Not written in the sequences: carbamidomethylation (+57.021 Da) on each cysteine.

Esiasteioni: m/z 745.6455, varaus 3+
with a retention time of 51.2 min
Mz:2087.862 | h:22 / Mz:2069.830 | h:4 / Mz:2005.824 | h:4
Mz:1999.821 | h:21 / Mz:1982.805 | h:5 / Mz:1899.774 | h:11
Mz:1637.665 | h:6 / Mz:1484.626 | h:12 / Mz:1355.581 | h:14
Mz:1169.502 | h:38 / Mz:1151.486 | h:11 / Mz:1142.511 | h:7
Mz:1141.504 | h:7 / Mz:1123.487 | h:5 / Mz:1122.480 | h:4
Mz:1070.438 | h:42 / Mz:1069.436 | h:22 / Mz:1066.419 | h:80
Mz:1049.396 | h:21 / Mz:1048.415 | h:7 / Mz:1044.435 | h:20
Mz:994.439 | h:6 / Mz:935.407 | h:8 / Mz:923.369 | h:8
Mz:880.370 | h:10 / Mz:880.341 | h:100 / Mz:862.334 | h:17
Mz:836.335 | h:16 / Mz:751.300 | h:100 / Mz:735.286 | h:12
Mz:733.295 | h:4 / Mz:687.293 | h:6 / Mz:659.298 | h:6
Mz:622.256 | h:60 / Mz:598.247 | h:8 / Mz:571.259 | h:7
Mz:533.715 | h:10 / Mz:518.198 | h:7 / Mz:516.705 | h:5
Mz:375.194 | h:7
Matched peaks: 375.19 y(3) +AER; 622.26 y(5) +SC; 751.30 y(6) +E; 880.34 y(7) +E; 1066.42 y(8) +W; 533.72 y(8)++; 1637.67 y(13); 1899.77 y(15) +FD; 2087.86 y(17) +ST; 1044.44 y(17)++; 598.25 b(5); 1070.44 b(9); 1169.50 b(10) +V; 1355.58 b(11) +W; 1484.63 b(12) +E; 518.20 y(4)-NH3; 733.30 y(6)-H2O; 862.33 y(7)-H2O; 1048.42 y(8)-H2O; 1049.40 y(8)-NH3; 1982.81 y(16)-H2O; 2069.83 y(17)-H2O; 1151.49 b(10)-H2O; 1141.50 a(10); 1142.51 a(10) isotope
Top hit: FSTFDKDNDVWEESCAER
Estimated confidence: firm
Modified residues: only the fixed ones
Molecular formula: C95H135N25O36S
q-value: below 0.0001

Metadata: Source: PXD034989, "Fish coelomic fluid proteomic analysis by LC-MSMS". Peptides were generated by digestion with trypsin. Spectra were acquired on timsTOF Pro.